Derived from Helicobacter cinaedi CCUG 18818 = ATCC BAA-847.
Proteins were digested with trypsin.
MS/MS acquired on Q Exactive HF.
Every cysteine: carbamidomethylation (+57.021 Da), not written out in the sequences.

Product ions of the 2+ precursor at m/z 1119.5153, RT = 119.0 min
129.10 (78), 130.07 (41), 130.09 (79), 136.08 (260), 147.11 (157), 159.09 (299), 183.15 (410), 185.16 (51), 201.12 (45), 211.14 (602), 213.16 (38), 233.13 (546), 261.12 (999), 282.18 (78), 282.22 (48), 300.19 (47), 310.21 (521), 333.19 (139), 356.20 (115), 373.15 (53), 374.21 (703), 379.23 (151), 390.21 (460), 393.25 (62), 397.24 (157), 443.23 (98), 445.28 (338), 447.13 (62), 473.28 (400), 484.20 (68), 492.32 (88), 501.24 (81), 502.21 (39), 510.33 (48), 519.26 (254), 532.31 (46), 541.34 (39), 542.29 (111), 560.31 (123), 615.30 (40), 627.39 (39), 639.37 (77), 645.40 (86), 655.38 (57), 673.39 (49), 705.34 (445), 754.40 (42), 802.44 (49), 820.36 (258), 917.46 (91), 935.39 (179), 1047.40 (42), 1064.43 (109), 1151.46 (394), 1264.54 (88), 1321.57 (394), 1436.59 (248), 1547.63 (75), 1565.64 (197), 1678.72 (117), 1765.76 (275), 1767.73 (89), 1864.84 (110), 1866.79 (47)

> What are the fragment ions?
147.11 is y1 +K, 333.19 is y2 +W, 390.21 is y3 +G, 519.26 is y4 +E, 705.34 is y5 +W, 820.36 is y6 +D, 935.39 is y7 +D, 1064.43 is y8 +E, 1151.46 is y9 +S, 1264.54 is y10 +L, 1321.57 is y11 +G, 1436.59 is y12 +D, 1565.64 is y13 +E, 1678.72 is y14 +L, 1765.76 is y15 +S, 1864.84 is y16 +V, 261.12 is b2 +YP, 374.21 is b3 +I, 473.28 is b4 +V, 560.31 is b5 +S, 673.39 is b6 +L, 802.44 is b7 +E, 917.46 is b8 +D, 129.10 is y1-H2O, 130.09 is y1-NH3, 501.24 is y4-H2O, 1047.40 is y8-NH3, 1547.63 is y13-H2O, 356.20 is b3-H2O, 542.29 is b5-H2O, 655.38 is b6-H2O, 233.13 is a2, 445.28 is a4, 532.31 is a5, 645.40 is a6, 183.15 is int PI-CO, 185.16 is int IV-CO, 201.12 is int SL, 211.14 is int PI, 213.16 is int IV, 282.18 is int IVS-H2O, 300.19 is int IVS, 310.21 is int PIV, 373.15 is int WEG, 397.24 is int PIVS, 447.13 is int SEDD, 510.33 is int PIVSL, 639.37 is int PIVSLE, 136.08 is immonium Y, 159.09 is immonium W

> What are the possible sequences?
YPIVSLEDGLSEDDWEGWK
Probability: 99%

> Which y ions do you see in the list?
y1, y2, y3, y4, y5, y6, y7, y8, y9, y10, y11, y12, y13, y14, y15 and y16.